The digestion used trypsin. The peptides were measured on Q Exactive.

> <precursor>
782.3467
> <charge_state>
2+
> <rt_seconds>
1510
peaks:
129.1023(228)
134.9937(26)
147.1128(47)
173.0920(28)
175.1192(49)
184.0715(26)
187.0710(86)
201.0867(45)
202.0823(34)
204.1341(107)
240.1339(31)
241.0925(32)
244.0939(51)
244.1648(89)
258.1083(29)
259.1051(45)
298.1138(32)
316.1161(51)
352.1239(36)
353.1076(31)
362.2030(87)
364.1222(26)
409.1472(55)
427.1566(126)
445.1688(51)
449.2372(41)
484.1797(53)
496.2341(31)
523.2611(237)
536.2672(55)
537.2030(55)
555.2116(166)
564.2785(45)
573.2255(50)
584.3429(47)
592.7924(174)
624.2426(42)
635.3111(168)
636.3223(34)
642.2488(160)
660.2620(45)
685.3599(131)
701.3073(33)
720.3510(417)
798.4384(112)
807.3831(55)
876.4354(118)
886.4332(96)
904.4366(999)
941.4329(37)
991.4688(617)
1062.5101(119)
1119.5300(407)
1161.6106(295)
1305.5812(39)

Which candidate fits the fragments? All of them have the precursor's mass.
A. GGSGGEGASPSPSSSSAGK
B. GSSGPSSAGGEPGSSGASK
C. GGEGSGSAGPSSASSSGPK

Answer: A
Match counts for b and y ions: 18 for A, 4 for B and 9 for C.

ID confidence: high
Matched peaks:
- 147.1128: y1 +K
- 204.1341: y2 +G
- 362.2030: y4 +SA
- 449.2372: y5 +S
- 536.2672: y6 +S
- 720.3510: y8 +PS
- 807.3831: y9 +S
- 904.4366: y10 +P
- 991.4688: y11 +S
- 496.2341: y11 2+
- 1062.5101: y12 +A
- 1119.5300: y13 +G
- 1305.5812: y15 +GE
- 202.0823: b3 +GGS
- 259.1051: b4 +G
- 445.1688: b6 +GE
- 573.2255: b8 +GA
- 660.2620: b9 +S
- 129.1023: y1-H2O
- 886.4332: y10-H2O
- 184.0715: b3-H2O
- 241.0925: b4-H2O
- 298.1138: b5-H2O
- 427.1566: b6-H2O
- 484.1797: b7-H2O
- 555.2116: b8-H2O
- 642.2488: b9-H2O
- 187.0710: int(GE)
- 244.0939: int(GGE)
- 258.1083: int(EGA)